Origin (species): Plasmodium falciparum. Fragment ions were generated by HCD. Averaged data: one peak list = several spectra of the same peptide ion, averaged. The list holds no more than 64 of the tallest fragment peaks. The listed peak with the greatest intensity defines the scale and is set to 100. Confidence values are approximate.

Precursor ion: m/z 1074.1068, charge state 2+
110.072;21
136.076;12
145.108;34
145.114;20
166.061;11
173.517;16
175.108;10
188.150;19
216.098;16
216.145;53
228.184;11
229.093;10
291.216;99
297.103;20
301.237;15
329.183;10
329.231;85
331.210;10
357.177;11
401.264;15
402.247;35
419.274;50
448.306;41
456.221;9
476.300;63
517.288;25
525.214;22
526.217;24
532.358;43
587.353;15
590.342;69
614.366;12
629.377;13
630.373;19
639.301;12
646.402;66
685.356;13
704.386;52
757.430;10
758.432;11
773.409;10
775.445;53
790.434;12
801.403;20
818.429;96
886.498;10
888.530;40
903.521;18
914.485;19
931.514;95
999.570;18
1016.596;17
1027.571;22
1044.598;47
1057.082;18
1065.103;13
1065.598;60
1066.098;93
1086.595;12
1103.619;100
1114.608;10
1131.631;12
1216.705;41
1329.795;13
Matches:
#1 (itraq4)-ALFNNNLISQIENLQK(itraq4): 99%
Modifications: an iTRAQ 4-plex tag on the N-terminus and an iTRAQ 4-plex tag on K16 | Elemental formula: C90[13C]6H159N25[15N]2O28 | Share of listed intensity explained: 83% | Stretches of unproven order: none
Fragment matches:
291.22: y(1)
419.27: y(2)
532.36: y(3)
646.40: y(4)
775.45: y(5)
888.53: y(6)
1016.60: y(7)
1103.62: y(8)
1216.71: y(9)
1329.80: y(10)
216.15: b(1)
329.23: b(2)
476.30: b(3)
590.34: b(4)
704.39: b(5)
818.43: b(6)
931.51: b(7)
1044.60: b(8)
1131.63: b(9)
401.26: y(2)-H2O
402.25: y(2)-NH3
629.38: y(4)-NH3
757.43: y(5)-H2O
999.57: y(7)-NH3
1086.60: y(8)-NH3
801.40: b(6)-NH3
914.49: b(7)-NH3
1027.57: b(8)-NH3
1114.61: b(9)-NH3
188.15: a(1)
301.24: a(2)
448.31: a(3)
790.43: a(6)
903.52: a(7)
1065.10: precursor-H2O²⁺
1065.60: precursor-NH3²⁺
216.10: internal SQ
229.09: internal NN
329.18: internal ISQ
357.18: internal IEN
456.22: internal NNNL
145.11: intact tag
1066.10: precursor-NH3²⁺+i